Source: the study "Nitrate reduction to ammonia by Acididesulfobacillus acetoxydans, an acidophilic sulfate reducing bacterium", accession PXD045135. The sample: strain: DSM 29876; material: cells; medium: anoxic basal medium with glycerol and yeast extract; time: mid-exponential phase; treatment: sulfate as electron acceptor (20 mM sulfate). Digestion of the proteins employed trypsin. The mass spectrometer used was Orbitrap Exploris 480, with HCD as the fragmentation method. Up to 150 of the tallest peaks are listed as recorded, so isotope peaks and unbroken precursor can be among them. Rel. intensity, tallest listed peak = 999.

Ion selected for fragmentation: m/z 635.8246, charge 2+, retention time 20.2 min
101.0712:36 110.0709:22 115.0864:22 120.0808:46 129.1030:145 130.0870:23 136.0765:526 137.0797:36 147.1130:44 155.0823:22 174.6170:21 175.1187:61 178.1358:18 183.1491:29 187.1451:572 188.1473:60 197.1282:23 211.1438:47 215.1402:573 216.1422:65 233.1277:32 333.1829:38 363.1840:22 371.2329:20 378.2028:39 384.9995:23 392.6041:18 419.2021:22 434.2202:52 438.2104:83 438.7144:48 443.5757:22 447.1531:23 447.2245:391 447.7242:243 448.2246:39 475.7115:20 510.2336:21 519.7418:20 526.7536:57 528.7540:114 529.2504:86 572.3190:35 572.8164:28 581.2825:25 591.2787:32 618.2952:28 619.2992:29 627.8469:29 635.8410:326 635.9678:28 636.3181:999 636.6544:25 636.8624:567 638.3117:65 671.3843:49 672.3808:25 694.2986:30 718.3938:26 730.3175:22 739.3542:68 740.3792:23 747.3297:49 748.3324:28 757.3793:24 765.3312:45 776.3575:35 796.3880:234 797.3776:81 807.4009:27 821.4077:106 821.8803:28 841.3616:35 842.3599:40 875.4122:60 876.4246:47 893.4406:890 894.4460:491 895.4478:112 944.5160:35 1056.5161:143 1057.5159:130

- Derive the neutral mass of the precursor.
  1269.635 Da = 2 × (m/z − 1.00728).

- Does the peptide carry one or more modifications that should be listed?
  No modifications to list.

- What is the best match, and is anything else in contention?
  TLYPGTGFASEK 0.99

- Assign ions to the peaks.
  120.08	immonium F
129.10	y1-18
130.09	y1-17
136.08	immonium Y
137.08	immonium Y+i
147.11	y1
155.08	int(PG)
187.15	a2
188.15	a2+i
197.13	b2-18
215.14	b2
216.14	b2+i
363.18	y3
378.20	b3
434.22	y4
438.21	y9-18^2
438.71	y9-18^2+i
447.22	y9^2
447.72	y9^2+i
448.22	y9^2+2i
519.74	y10-18^2
528.75	y10^2
581.28	y5
638.31	y6
739.35	y7
796.39	y8
875.41	y9-18
893.44	y9
894.45	y9+i
895.45	y9+2i
1056.52	y10
1057.52	y10+i

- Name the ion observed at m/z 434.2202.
  You are looking at y4 at m/z 434.2202, which corresponds to the last 4 residues (ASEK), charge 1+.